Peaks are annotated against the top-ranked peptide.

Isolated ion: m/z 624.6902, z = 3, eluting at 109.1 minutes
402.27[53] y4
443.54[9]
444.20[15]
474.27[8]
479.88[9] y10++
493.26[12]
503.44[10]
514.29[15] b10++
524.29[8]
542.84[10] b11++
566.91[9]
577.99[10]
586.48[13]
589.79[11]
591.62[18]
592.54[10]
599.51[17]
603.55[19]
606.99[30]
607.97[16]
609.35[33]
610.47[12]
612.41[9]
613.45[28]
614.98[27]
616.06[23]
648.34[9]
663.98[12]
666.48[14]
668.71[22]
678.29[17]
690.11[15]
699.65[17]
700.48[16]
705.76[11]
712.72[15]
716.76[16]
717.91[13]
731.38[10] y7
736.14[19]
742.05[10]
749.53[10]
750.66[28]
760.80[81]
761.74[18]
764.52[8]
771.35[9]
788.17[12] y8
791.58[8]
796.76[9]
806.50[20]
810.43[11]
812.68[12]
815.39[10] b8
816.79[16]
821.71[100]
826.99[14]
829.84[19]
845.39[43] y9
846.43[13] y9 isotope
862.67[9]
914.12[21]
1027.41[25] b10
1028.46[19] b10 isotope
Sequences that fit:
  VIAAYLLAVLGGNNTPSAK: very likely, 90%
Modified residues: none; Formula: C85H142N22O25; Monoisotopic mass: 1871.0516 Da; Explained intensity: 19%; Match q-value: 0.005; Source protein: Uncharacterized protein (KIW84_062186, A0A9D5A5H5); Protein positions: 3-21; Measured neutral mass: 1871.049 Da; Residues the ladder does not order: V1-A8, N13-T15, P16-K19

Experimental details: The sample was sourced from Lathyrus oleraceus. Conditions of this sample: strain: k-8274 (cv. Vendevil, highly responsive); material: root; treatment: Rhizobium leguminosarum bv. viciae RCAM 1026 + arbuscular mycorrhizal fungi; time: 4 weeks growth; medium: non-sterile soil. Proteins were cut into peptides with trypsin. Acquisition details: instrument LTQ Orbitrap, fragmentation CID. Expect fragment mass errors of up to 0.5 m/z.